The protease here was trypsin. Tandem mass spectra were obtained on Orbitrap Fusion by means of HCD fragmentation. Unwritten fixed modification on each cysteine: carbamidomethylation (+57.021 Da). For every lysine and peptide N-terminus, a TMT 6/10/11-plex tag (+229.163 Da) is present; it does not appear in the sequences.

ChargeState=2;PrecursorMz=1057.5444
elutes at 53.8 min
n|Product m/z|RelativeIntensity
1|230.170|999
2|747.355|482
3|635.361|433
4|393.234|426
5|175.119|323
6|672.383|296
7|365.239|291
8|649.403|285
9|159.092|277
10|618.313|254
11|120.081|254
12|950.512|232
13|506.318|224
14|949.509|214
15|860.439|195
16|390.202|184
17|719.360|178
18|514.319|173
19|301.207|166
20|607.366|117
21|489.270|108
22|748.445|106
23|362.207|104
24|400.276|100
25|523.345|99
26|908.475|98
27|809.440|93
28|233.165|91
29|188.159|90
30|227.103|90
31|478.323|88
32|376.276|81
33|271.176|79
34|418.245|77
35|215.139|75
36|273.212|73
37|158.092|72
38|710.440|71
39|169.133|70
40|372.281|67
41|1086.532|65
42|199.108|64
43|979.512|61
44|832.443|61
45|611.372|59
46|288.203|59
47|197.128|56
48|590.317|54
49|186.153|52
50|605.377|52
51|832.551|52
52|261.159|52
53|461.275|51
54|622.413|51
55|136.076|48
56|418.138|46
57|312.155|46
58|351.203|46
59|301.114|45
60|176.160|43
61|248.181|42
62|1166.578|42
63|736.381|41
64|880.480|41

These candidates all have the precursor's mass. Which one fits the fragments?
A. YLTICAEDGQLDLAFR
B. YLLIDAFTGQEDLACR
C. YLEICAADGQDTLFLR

Answer: C
Ion types: b and y; matched: 5 for A, 3 for B and 10 for C.

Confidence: 0.99
Annotated peaks:
ion	m/z
cleaved tag	230.170
b3	635.361
b1	393.234
y1	175.119
a1	365.239
y5	649.403
Imm-F	120.081
y8 13C	950.512
b2	506.318
y8	949.509
a3	607.366
b4	748.445
internal TLF	362.207
b5	908.475
a2	478.323
y2-NH3	271.176
y3-NH3	418.245
y1-NH3	158.092
b6	979.512
y2	288.203
Imm-Y	136.076
internal CAAD	418.138
internal DGQ	301.114
a5	880.480